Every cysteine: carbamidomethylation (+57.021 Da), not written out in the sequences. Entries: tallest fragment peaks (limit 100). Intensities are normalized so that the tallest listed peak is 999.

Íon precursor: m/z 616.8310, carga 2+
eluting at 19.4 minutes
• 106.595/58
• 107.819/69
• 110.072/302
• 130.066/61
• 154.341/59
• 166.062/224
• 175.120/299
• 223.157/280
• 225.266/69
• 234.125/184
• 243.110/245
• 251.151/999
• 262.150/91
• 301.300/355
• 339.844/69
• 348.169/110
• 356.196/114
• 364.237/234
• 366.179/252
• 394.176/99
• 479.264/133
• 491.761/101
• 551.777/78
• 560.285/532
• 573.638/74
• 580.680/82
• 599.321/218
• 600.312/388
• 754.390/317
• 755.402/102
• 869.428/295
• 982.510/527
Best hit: LHLDHNQISR
Reliability: 99%
Formula: C52H85N19O16
Theoretical neutral mass: 1231.6422 Da
Precursor error: +4.3 ppm
Bond coverage: 6 of 9
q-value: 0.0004
Protein match: Fibromodulin (FMOD, Q06828)
Peptide ends: one end was not made by the enzyme
Order not shown by the fragments: H5-I8
Peak identities:
- b2, 251.151
- y9²⁺, 560.285
- y8, 982.510
- y5-NH3, 600.312
- y6, 754.390
- Imm-H, 110.072
- y1, 175.120
- y7, 869.428
- a2, 223.157
- internal-HLD, 366.179
- internal-NQ, 243.110
- b3, 364.237
- y5-H2O, 599.321
- b4, 479.264
- internal-NQI, 356.196
- y8²⁺, 491.761
- y2, 262.150
- y9-NH3²⁺, 551.777

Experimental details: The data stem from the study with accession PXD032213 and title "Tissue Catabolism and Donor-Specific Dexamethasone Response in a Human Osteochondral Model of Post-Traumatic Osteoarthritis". The sample analysed here came from Homo sapiens. Conditions of this sample: material: articular cartilage; clinical group: normal (Collins grade 0-1); treatment: no treatment; time: 21 days culture; medium: low-glucose phenol red-free DMEM. The protein sample was treated with trypsin for digestion. Mass spectrometer: Q Exactive HF-X. Fragmentation method: HCD.